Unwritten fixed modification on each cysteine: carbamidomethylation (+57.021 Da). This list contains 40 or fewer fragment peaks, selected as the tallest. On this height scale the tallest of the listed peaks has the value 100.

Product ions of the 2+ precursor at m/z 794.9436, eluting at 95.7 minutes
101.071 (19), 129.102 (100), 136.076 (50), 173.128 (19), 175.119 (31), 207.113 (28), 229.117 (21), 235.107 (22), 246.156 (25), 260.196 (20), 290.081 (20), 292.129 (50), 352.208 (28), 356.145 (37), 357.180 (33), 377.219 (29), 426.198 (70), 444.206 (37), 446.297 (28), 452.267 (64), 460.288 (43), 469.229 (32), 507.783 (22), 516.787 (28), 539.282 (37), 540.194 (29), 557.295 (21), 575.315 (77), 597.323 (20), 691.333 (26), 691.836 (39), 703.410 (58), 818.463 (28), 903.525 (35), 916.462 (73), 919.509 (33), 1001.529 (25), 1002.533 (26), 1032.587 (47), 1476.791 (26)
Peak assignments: no ion series assigned
Putative peptide: no confident match

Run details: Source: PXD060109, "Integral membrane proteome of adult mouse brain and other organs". Species sampled: Mus musculus. Recorded for this sample: genotype: wild type; material: skeletal muscle; extract: integral membrane fraction (carbonate-extracted); time: adult. Digest: trypsin.